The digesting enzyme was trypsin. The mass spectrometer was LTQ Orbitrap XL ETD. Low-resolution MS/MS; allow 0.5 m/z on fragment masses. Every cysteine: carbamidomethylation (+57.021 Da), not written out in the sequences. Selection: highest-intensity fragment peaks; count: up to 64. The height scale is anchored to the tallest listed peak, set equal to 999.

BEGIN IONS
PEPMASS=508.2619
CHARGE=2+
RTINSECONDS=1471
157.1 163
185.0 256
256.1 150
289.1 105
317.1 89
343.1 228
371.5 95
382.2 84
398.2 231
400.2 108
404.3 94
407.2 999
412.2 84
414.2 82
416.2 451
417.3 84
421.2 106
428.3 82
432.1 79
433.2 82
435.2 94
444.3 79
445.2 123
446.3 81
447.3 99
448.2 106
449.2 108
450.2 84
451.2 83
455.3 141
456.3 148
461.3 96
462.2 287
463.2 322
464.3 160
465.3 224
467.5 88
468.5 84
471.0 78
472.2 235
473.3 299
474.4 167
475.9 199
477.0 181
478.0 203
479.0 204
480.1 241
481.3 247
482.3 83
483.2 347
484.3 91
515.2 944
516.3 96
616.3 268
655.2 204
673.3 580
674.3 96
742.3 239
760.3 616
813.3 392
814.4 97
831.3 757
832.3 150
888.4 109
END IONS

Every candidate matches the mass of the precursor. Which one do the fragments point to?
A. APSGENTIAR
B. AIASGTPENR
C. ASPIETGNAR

B (AIASGTPENR). Tally of matched b and y ions: 2 for A, 11 for B and 3 for C.

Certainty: confident
Assignments: 157.1 = a(2) or y(1)-H2O, 185.0 = b(2), 256.1 = b(3), 289.1 = y(2), 343.1 = b(4), 382.2 = b(5)-H2O, 400.2 = b(5), 416.2 = y(8)++, 483.2 = b(6)-H2O, 484.3 = b(6)-H2O M+1, 515.2 = y(4), 516.3 = y(4) M+1, 616.3 = y(5), 655.2 = y(6)-H2O, 673.3 = y(6), 674.3 = y(6) M+1, 742.3 = y(7)-H2O, 760.3 = y(7), 831.3 = y(8), 832.3 = y(8) M+1